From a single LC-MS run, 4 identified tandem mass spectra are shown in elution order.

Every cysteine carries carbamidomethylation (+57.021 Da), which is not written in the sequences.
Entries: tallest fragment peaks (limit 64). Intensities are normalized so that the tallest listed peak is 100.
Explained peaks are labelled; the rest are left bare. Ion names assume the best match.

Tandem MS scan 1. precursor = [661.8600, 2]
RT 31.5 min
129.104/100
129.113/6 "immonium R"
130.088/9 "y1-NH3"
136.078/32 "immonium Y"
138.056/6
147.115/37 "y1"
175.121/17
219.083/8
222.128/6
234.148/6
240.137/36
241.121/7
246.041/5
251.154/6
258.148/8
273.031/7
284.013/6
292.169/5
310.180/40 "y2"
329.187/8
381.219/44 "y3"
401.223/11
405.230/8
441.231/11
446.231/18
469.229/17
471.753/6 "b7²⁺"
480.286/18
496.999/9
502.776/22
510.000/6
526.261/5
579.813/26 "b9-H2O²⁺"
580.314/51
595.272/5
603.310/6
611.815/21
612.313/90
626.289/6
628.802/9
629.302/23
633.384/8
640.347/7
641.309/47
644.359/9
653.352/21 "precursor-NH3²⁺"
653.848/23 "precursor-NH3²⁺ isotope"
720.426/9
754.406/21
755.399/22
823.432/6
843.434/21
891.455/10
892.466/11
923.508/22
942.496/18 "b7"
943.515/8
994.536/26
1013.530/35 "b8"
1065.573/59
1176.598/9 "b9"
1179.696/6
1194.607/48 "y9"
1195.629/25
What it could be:
  KKRRDEEAYK, fairly confident

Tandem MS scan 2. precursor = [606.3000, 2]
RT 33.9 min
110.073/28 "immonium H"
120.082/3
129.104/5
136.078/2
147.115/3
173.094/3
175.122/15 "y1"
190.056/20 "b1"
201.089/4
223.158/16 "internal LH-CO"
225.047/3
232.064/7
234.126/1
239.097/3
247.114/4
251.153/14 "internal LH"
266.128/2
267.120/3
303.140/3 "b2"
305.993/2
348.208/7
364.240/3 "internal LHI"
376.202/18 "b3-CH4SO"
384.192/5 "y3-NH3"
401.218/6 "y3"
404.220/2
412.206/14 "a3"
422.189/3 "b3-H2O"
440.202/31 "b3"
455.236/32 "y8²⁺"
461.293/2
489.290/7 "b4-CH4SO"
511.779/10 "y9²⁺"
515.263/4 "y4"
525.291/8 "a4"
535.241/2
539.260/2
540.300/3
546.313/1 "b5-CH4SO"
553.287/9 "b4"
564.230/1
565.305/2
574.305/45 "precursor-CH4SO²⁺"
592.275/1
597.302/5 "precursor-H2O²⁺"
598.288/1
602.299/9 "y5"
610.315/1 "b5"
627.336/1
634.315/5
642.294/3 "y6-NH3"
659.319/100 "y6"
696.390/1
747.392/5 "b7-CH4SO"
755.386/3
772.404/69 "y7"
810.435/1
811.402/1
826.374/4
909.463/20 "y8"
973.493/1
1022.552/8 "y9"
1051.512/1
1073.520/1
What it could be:
  (ac)-M(ox)LHIGSNPER, confident

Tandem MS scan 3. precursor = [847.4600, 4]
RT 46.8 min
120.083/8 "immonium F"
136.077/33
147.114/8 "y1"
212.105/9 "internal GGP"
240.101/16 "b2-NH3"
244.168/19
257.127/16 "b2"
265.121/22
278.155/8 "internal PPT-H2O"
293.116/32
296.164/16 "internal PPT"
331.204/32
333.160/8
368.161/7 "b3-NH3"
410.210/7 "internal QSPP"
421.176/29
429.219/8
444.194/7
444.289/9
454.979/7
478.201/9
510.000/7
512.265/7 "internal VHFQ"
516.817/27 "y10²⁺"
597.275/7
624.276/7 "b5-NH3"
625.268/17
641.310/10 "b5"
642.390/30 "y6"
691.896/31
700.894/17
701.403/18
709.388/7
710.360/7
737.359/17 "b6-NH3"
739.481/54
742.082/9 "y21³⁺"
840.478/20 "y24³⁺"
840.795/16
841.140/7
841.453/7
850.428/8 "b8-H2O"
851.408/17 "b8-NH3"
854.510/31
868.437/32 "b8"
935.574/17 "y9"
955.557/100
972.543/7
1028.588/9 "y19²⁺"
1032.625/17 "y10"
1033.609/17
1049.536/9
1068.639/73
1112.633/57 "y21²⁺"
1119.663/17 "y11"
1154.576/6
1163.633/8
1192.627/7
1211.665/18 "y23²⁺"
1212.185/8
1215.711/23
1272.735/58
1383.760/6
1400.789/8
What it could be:
  QQQQQLGGPPTPAINTPVHFQSPPPVPGEVLK, fairly confident

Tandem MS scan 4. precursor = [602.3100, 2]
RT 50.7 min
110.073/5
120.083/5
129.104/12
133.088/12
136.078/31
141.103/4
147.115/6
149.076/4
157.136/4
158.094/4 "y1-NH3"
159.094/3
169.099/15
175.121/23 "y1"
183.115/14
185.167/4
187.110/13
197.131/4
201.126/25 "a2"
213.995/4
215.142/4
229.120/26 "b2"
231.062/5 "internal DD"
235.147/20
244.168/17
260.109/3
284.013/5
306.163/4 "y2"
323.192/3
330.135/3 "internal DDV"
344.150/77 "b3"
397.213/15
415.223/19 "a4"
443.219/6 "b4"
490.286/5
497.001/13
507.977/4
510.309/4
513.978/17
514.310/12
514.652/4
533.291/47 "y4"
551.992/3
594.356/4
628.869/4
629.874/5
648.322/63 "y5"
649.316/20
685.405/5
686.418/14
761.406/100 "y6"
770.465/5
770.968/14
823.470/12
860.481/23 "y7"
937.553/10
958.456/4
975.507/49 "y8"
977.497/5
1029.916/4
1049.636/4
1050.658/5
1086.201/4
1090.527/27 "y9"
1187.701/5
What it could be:
  LDDVIDNIMR, confident

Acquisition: The sample was prepared from Homo sapiens. Precursor fragmentation: HCD.